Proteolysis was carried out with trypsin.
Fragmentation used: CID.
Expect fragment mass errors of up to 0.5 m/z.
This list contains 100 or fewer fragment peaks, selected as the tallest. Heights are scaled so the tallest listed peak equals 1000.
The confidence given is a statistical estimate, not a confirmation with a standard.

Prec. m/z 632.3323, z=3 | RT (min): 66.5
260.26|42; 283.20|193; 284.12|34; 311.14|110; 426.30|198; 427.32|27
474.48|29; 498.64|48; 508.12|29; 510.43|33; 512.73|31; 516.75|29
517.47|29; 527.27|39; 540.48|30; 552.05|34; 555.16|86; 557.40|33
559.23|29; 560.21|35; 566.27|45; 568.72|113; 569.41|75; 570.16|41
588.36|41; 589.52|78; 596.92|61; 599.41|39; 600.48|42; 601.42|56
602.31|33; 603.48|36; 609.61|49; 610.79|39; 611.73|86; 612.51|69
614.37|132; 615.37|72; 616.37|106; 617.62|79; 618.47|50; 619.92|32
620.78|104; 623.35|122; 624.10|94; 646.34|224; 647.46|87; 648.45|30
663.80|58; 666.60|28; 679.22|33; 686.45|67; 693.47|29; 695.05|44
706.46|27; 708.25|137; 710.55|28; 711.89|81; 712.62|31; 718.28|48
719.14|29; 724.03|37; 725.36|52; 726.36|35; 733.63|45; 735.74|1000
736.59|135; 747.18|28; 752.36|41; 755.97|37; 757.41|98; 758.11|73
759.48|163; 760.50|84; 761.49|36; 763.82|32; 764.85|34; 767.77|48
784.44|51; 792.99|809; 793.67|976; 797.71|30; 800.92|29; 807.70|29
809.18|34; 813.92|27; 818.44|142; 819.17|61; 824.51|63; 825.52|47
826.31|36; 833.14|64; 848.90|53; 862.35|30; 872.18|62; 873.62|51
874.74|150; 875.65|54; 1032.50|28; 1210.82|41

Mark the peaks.
260.26 -> y2; 283.20 -> a2; 311.14 -> b2; 426.30 -> b3; 427.32 -> b3 isotope; 568.72 -> b10^2+; 616.37 -> b11-H2O^2+; 646.34 -> y6; 647.46 -> y6 isotope; 725.36 -> b6; 735.74 -> y14^2+; 759.48 -> y7; 760.50 -> y7 isotope; 792.99 -> y15^2+; 818.44 -> b15^2+; 874.74 -> y16^2+

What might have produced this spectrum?
#1 FYDPDSGKILLGDVDLK (99%)

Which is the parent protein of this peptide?
Uncharacterized protein (A0A8W8KDA5), residues 822 to 838 (other genes whose proteins hold it: 1).

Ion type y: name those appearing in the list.
y2, y6, y7, y14, y15 and y16.

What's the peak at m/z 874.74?
m/z 874.74: y16^2+, the last 16 residues (YDPDSGKILLGDVDLK), charge 2+.